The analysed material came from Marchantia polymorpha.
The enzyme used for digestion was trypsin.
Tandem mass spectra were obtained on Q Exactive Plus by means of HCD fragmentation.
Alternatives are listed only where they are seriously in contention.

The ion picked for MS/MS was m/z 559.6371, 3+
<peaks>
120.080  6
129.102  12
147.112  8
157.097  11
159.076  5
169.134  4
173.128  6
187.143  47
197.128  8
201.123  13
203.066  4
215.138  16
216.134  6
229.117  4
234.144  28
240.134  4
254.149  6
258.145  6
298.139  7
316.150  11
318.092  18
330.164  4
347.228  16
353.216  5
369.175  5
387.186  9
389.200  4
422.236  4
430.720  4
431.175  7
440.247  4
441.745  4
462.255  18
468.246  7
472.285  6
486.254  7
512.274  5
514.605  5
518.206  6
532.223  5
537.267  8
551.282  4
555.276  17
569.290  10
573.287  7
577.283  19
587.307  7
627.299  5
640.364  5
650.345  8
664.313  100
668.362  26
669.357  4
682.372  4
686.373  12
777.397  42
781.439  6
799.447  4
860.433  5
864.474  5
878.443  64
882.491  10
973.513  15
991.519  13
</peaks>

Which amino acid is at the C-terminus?
Lysine, written K.

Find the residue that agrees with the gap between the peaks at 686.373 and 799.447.
With a residue mass of 113.084, leucine or isoleucine (L/I) matches the gap of 113.074.

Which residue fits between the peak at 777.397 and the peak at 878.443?
The gap amounts to 101.046; the matching residue is threonine (T) at residue mass 101.048.

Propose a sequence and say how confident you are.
{"VGTLDSLLTLSDDLSK": "very strong, 99%"}

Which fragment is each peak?
129.102 a2, 147.112 y1, 157.097 b2, 159.076 GT internal, 173.128 SL-CO internal, 187.143 TL-CO internal, 197.128 TL-H2O internal, 201.123 SL internal, 203.066 DS internal, 215.138 TL internal, 216.134 y2-H2O, 229.117 LD internal, 234.144 y2, 240.134 b3-H2O, 258.145 b3, 298.139 LDS-H2O internal, 316.150 LDS internal, 318.092 SDD internal, 330.164 TLD internal, 347.228 y3, 353.216 b4-H2O, 387.186 GTLD internal, 389.200 y7++, 430.720 y8-H2O++, 431.175 LSDD internal, 462.255 y4, 468.246 b5-H2O, 486.254 b5, 555.276 b6-H2O, 573.287 b6, 577.283 y5, 664.313 y6, 668.362 b7-H2O, 686.373 b7, 777.397 y7, 781.439 b8-H2O, 799.447 b8, 860.433 y8-H2O, 878.443 y8, 882.491 b9-H2O, 973.513 y9-H2O, 991.519 y9

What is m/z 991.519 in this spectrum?
Peak at m/z 991.519, assigned y9: the last 9 residues (LTLSDDLSK), charge 1+.

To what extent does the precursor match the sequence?
+0.9 ppm, based on a calculated m/z of 559.6366.

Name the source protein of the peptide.
V-type proton ATPase subunit C (AXG93_523s1180, A0A176VX99), residues 46 to 61 (not unique: other genes encoding it, 1).

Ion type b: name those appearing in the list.
b2, b3, b5, b6, b7 and b8.